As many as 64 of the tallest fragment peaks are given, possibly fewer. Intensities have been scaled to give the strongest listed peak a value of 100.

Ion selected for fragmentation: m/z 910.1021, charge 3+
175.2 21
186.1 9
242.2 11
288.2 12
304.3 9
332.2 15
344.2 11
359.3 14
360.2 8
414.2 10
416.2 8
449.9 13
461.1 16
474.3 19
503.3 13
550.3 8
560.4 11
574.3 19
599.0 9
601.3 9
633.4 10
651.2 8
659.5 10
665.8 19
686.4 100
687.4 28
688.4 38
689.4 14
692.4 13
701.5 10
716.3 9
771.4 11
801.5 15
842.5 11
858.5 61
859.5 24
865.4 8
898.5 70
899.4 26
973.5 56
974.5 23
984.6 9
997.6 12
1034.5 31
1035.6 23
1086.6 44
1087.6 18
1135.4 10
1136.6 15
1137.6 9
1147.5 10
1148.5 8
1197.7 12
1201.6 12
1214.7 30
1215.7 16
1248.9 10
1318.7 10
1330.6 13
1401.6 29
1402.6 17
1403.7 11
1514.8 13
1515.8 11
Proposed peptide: ERSFLGNDDIGNLDGQVPDPDDLAR
Assignment confidence: 99%
Molecular formula: C114H178N34O44
Share of listed intensity explained: 38%
Species: Mus musculus
Neutral mass: 2727.284 Da
Residues the ladder does not order: E1-L5, G6-D9, G11-N12, D14-Q16, P20-D21, L23-A24
Labelled peaks: 175.2 = y1; 359.3 = y3; 449.9 = y8^2; 474.3 = y4; 503.3 = b4-NH3; 574.3 = b10^2; 633.4 = b5; 686.4 = y6; 687.4 = y6 isotope; 716.3 = b13^2; 801.5 = y7; 898.5 = y8; 899.4 = y8 isotope; 997.6 = y9; 1034.5 = b9; 1035.6 = b9 isotope; 1147.5 = b10; 1148.5 = b10 isotope; 1318.7 = b12

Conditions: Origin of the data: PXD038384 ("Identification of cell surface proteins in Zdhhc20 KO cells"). The sample under study is from Mus musculus. Sample conditions: material: pancreatic cancer cells; genotype: wild type (parental); extract: cell surface biotinylation enrichment. Digestion was done with trypsin. Setup: Orbitrap Fusion Lumos, HCD. Fragment m/z values are accurate only to about 0.5.